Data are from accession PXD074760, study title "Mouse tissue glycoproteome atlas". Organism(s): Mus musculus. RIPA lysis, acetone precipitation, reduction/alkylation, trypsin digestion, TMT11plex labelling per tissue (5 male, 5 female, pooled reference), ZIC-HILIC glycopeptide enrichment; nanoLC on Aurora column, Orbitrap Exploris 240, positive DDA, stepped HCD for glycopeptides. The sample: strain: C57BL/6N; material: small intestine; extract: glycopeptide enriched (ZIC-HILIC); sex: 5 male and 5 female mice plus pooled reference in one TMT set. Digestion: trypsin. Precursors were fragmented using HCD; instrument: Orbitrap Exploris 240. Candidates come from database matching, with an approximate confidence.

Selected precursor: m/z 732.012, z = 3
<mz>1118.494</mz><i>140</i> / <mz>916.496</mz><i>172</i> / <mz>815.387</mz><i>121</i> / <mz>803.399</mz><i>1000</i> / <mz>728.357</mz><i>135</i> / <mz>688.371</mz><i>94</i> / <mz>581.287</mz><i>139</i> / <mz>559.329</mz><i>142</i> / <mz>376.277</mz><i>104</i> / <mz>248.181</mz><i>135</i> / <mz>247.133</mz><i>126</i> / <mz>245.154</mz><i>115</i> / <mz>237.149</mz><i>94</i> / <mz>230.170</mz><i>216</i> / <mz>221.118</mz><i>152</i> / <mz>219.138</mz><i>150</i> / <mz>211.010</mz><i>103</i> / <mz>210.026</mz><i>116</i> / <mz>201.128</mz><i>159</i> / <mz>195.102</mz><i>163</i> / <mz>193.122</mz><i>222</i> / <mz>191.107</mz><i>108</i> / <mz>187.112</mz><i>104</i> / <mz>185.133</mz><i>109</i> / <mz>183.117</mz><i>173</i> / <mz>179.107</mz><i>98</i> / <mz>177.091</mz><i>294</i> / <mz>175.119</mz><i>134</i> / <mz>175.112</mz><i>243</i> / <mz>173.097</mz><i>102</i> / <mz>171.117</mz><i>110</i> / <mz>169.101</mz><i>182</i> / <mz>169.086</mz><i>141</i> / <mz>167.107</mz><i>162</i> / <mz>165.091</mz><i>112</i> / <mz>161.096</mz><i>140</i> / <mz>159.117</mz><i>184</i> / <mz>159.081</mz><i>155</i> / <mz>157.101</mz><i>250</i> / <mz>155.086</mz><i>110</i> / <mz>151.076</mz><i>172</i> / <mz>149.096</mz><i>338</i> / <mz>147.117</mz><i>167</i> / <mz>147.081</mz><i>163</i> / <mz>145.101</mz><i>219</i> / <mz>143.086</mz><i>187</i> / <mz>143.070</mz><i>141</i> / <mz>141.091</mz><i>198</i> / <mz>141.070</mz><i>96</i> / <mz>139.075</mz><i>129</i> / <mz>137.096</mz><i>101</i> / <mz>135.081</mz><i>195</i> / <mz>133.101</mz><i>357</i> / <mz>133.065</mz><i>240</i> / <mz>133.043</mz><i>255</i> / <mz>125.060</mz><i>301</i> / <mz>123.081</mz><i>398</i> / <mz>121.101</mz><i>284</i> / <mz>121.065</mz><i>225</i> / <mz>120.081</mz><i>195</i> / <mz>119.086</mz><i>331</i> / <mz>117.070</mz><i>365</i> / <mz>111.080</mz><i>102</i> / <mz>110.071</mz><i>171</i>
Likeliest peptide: [+229.1629]-SLEEDIC[+57.0215]SDTSFMFQR 0.99
Modifications: a TMT 6/10/11-plex tag on the N-terminus and carbamidomethylation on C7
Theoretical neutral mass: 2192.9921 Da
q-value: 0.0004
Protein match: Annexin A4 (Anxa4, P97429)
Protein positions: 135-150
Ions assigned: [(120.081, "immonium F"), (133.043, "immonium C(cam)"), (175.119, "y1"), (230.170, "intact tag"), (559.329, "b3"), (581.287, "y4"), (688.371, "b4"), (728.357, "y5"), (803.399, "b5"), (815.387, "y6"), (1118.494, "y9")]